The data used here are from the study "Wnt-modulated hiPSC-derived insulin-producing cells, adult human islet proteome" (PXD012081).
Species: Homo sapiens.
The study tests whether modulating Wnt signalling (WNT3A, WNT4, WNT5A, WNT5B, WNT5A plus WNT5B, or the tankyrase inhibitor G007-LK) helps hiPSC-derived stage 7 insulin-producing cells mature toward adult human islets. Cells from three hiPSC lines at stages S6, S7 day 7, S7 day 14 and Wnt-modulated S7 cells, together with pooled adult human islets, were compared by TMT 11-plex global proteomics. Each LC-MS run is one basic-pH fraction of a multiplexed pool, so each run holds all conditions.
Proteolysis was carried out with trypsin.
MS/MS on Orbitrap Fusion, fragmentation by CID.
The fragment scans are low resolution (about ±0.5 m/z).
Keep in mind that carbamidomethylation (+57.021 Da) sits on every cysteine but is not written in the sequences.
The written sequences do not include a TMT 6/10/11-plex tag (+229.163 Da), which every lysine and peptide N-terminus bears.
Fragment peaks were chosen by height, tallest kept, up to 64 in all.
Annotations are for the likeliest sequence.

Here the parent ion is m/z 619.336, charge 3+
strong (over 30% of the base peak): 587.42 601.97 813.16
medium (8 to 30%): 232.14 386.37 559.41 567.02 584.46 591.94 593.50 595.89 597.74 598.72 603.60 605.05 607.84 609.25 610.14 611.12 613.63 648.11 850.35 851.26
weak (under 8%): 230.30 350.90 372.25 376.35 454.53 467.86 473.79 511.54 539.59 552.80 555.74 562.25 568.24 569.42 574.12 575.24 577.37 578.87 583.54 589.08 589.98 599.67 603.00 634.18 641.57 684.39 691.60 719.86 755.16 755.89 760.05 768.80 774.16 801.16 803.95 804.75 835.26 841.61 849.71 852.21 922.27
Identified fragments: {"y2 +GR": 232.14, "y6": 562.25, "y9 +GSE": 835.26, "y10 +S": 922.27, "y12++ +AY": 578.87, "b1 +K": 587.42, "b3++ +LA": 386.37, "b7++": 583.54, "b8++ +E": 648.11, "b10++ +SG": 719.86, "b12++ +AD": 813.16, "b13++ +G": 841.61, "a1": 559.41, "precursor-H2O+++": 613.63}
Peptide call: KLAYSGSESGADGR - 99%
Formula: C73[13C]8H132N20[15N]2O27; Theoretical neutral mass: 1854.9841 Da; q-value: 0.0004; Species: Homo sapiens; Measured neutral mass: 1854.986 Da; Residues the ladder does not order: G6-S7, S9-G10, A11-D12